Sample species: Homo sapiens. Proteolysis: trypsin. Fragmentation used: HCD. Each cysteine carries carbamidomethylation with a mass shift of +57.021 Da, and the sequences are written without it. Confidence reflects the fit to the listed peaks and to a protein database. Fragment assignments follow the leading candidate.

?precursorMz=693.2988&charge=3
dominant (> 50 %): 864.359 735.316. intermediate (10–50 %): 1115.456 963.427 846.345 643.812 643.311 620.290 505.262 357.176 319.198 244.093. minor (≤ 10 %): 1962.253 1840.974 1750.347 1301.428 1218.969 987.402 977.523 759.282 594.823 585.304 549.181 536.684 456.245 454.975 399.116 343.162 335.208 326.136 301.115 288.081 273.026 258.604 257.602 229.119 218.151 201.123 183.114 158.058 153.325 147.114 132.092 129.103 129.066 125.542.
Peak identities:
y1-18	129.103
y1	147.114
a2	201.123
y2	218.151
b2	229.119
internal DQ	244.093
internal DDG	288.081
internal GDQ	301.115
y3	319.198
internal DQV	343.162
b3	357.176
b4	456.245
y5	505.262
y6	620.290
y7	735.316
y8-18	846.345
y8	864.359
y9	963.427
b9	987.402
b10	1115.456
Assignment: IDQVEDDGDQVEDDGETAK
Posterior probability: 99%
PTMs: none
Monoisotopic mass: 2076.8607 Da
Intensity explained: 74%
Cleavages seen: 12 of 18
Protein match: Rab11 family-interacting protein 1 (RAB11FIP1, Q6WKZ4)
Organism: Homo sapiens
Precursor neutral mass: 2076.875 Da
Stretches of unproven order: I1-D2, E5-D9, G15-E16